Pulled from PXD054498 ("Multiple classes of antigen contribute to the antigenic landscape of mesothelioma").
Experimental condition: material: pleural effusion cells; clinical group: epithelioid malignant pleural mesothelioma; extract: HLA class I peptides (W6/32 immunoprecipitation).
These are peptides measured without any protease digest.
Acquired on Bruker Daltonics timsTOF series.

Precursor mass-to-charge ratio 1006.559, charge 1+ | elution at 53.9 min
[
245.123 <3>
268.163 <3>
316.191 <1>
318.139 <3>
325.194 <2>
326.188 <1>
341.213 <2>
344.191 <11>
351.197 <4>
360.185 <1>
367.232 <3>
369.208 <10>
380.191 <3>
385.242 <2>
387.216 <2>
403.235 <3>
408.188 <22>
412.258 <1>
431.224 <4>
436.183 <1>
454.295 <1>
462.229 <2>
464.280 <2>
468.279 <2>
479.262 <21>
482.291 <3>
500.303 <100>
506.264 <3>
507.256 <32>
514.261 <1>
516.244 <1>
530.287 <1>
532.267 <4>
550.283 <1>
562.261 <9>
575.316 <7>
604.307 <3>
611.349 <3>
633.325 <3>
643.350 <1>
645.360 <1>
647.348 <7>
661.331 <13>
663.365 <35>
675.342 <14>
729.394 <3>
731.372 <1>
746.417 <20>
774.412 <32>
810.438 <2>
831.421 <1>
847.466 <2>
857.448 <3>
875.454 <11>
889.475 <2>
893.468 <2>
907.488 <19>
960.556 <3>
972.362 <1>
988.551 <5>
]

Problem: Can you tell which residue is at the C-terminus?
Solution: Leucine or isoleucine, written L/I.

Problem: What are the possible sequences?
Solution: VPFYPGITL
Assignment confidence: firm, 99%

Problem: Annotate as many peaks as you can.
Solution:
* 245.12 = internal PF
* 268.16 = internal PGI
* 318.14 = internal YPG
* 344.19 = b3
* 369.21 = internal PGIT
* 385.24 = y4-18
* 408.19 = internal PFY
* 431.22 = internal YPGI
* 479.26 = a4
* 482.29 = y5-18
* 500.30 = y5
* 507.26 = b4
* 562.26 = internal PFYPG
* 604.31 = b5
* 633.33 = a6
* 645.36 = y6-18
* 661.33 = b6
* 663.37 = y6
* 675.34 = internal PFYPGI
* 746.42 = a7
* 774.41 = b7
* 810.44 = y7
* 847.47 = a8
* 857.45 = b8-18
* 875.45 = b8
* 889.48 = y8-18
* 907.49 = y8
* 988.55 = prec-18